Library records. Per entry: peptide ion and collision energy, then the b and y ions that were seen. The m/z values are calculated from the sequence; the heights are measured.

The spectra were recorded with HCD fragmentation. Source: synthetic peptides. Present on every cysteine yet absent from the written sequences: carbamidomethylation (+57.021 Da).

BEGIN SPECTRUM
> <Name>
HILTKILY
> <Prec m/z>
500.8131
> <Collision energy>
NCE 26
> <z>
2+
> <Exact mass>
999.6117
Peak|Peak m/z|Intensity|label
1|182.081|18.99|y1
2|251.150|81.98|b2
3|295.165|52.00|y2
4|353.734|36.01|b6²⁺
5|364.234|14.00|b3
6|410.276|100.00|b7²⁺
7|465.282|12.00|b4
8|593.377|34.01|b5
9|706.461|43.99|b6
10|750.476|68.99|y6
11|819.545|13.00|b7
12|863.560|24.00|y7
END SPECTRUM

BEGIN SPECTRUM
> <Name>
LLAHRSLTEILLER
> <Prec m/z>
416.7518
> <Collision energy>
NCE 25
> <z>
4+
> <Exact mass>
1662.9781
Peak|Peak m/z|Intensity|label
1|175.119|5.00|y1
2|209.126|2.00|y3²⁺
3|227.175|4.00|b2
4|265.668|2.00|y4²⁺
5|304.162|10.00|y2
6|417.246|100.00|y3
7|446.772|3.00|b8²⁺
8|497.296|3.00|b13³⁺
9|511.293|49.00|b9²⁺
10|530.330|14.00|y4
11|567.835|18.99|b10²⁺
12|624.377|2.00|b11²⁺
13|1021.579|7.00|b9
END SPECTRUM

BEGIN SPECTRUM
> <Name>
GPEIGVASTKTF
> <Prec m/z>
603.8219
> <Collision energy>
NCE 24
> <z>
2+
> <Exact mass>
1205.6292
Peak|Peak m/z|Intensity|label
1|155.081|22.00|b2
2|166.086|20.00|y1
3|267.134|43.99|y2
4|284.124|81.98|b3
5|395.229|11.00|y3
6|397.208|45.00|b4
7|454.230|16.00|b5
8|470.759|2.00|b10²⁺
9|496.277|13.00|y4
10|521.282|26.00|b11²⁺
11|553.298|40.99|b6
12|575.311|6.00|y11²⁺
13|583.309|37.01|y5
14|624.335|22.00|b7
15|654.346|68.99|y6
16|711.367|6.00|b8
17|753.414|25.00|y7
18|810.436|100.00|y8
19|812.415|10.00|b9
20|923.520|27.00|y9
21|940.510|22.00|b10
22|1041.557|13.00|b11
23|1052.562|10.00|y10
END SPECTRUM

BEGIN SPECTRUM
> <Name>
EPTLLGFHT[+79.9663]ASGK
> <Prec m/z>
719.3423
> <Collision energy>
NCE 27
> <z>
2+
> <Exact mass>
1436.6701
Peak|Peak m/z|Intensity|label
1|147.113|16.00|y1
2|204.134|16.00|y2
3|291.166|18.99|y3
4|328.150|6.00|b3
5|441.234|18.99|b4
6|554.318|16.00|b5
7|555.771|11.00|y10²⁺
8|606.295|20.00|y11²⁺
9|654.821|18.01|y12²⁺
10|680.276|16.00|y6
11|827.345|13.00|y7
12|884.366|100.00|y8
13|997.450|49.00|y9
14|1110.534|10.00|y10
15|1211.582|11.00|y11
END SPECTRUM

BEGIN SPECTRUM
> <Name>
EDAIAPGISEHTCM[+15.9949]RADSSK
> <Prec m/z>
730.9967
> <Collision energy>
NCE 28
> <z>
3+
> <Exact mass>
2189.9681
Peak|Peak m/z|Intensity|label
1|245.077|7.00|b2
2|316.114|18.99|b3
3|321.177|3.00|y3
4|429.198|6.00|b4
5|500.235|5.00|b5
6|712.798|4.00|y12²⁺
7|769.340|1.00|y13²⁺
8|797.851|6.00|y14²⁺
9|846.377|100.00|y15²⁺
10|881.896|54.98|y16²⁺
11|938.438|10.00|y17²⁺
12|973.957|7.00|y18²⁺
END SPECTRUM

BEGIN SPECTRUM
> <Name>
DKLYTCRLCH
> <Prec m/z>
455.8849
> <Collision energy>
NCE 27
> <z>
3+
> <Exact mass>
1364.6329
Peak|Peak m/z|Intensity|label
1|156.077|46.00|y1
2|244.129|17.00|b2
3|316.107|4.00|y2
4|357.213|9.00|b3
5|373.165|3.00|y5²⁺
6|423.689|16.00|y6²⁺
7|469.232|2.00|b7²⁺
8|505.221|68.02|y7²⁺
9|520.277|2.00|b4
10|525.774|2.00|b8²⁺
11|561.763|100.00|y8²⁺
12|585.293|2.00|y4
13|605.789|4.00|b9²⁺
14|625.810|4.00|y9²⁺
15|745.323|5.00|y5
16|846.371|14.00|y6
17|1009.434|3.00|y7
END SPECTRUM

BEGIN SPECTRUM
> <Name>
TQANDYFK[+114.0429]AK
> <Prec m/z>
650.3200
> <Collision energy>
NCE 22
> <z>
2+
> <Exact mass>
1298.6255
Peak|Peak m/z|Intensity|label
1|147.113|5.00|y1
2|218.150|10.00|y2
3|230.114|64.01|b2
4|301.151|17.00|b3
5|415.194|4.00|b4
6|460.288|8.00|y3
7|530.221|7.00|b5
8|535.767|5.00|y8²⁺
9|599.796|7.00|y9²⁺
10|607.356|12.00|y4
11|693.284|2.00|b6
12|770.420|13.00|y5
13|840.352|2.00|b7
14|885.446|13.00|y6
15|999.489|30.00|y7
16|1070.526|100.00|y8
17|1082.490|7.00|b8
18|1153.527|4.00|b9
END SPECTRUM

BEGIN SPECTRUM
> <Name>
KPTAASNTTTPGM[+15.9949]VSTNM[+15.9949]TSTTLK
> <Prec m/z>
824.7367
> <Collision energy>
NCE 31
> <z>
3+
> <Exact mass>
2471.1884
Peak|Peak m/z|Intensity|label
1|147.113|18.82|y1
2|226.155|15.30|b2
3|260.197|15.30|y2
4|361.245|12.94|y3
5|462.292|9.41|y4
6|469.277|11.77|b5
7|549.324|22.35|y5
8|556.309|10.59|b6
9|650.372|15.30|y6
10|670.352|17.65|b7
11|687.340|7.06|b14²⁺
12|750.358|41.19|y14²⁺
13|771.400|17.65|b8
14|797.407|12.94|y7
15|872.447|27.05|b9
16|911.450|31.76|y8
17|973.495|100.00|b10
18|1012.498|32.93|y9
19|1099.530|69.43|y10
20|1127.569|11.77|b12
21|1198.598|17.65|y11
22|1274.604|9.41|b13
23|1402.655|8.23|y13
24|1499.708|14.12|y14
END SPECTRUM

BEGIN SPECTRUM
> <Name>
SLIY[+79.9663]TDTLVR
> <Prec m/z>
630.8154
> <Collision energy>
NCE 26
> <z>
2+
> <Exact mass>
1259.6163
Peak|Peak m/z|Intensity|label
1|175.119|7.00|y1
2|201.123|27.00|b2
3|274.187|3.00|y2
4|314.207|8.00|b3
5|387.271|2.00|y3
6|488.319|5.00|y4
7|530.757|100.00|y8²⁺
8|557.237|6.00|b4
9|587.299|9.00|y9²⁺
10|603.346|7.00|y5
11|704.394|20.00|y6
12|773.312|1.00|b6
13|947.423|54.00|y7
14|1060.507|28.00|y8
END SPECTRUM

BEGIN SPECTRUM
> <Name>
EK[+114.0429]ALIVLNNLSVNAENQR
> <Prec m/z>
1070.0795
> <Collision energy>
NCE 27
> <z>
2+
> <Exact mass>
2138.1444
Peak|Peak m/z|Intensity|label
1|175.119|8.00|y1
2|303.178|6.00|y2
3|372.188|33.01|b2
4|417.220|16.00|y3
5|443.225|30.00|b3
6|546.263|14.00|y4
7|556.309|22.00|b4
8|617.300|18.99|y5
9|655.377|4.00|b11²⁺
10|669.393|38.99|b5
11|731.343|50.00|y6
12|768.461|35.01|b6
13|830.411|22.00|y7
14|881.545|23.00|b7
15|917.444|66.02|y8
16|995.588|9.00|b8
17|1005.558|6.00|y17²⁺
18|1030.528|26.00|y9
19|1109.631|5.00|b9
20|1144.571|34.01|y10
21|1222.715|11.00|b10
22|1258.613|79.00|y11
23|1309.747|3.00|b11
24|1371.698|96.00|y12
25|1408.816|5.00|b12
26|1470.766|100.00|y13
27|1583.850|37.99|y14
28|1696.934|15.00|y15
29|1767.971|16.00|y16
END SPECTRUM

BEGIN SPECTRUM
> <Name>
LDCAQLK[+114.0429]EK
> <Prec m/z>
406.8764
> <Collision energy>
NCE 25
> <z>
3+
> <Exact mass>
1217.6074
Peak|Peak m/z|Intensity|label
1|147.113|41.99|y1
2|229.118|36.01|b2
3|276.155|34.01|y2
4|389.149|37.99|b3
5|460.186|30.00|b4
6|495.755|22.00|y7²⁺
7|518.293|97.02|y3
8|553.269|36.01|y8²⁺
9|588.245|35.01|b5
10|631.377|100.00|y4
11|701.329|5.00|b6
12|759.436|27.00|y5
13|830.473|27.00|y6
END SPECTRUM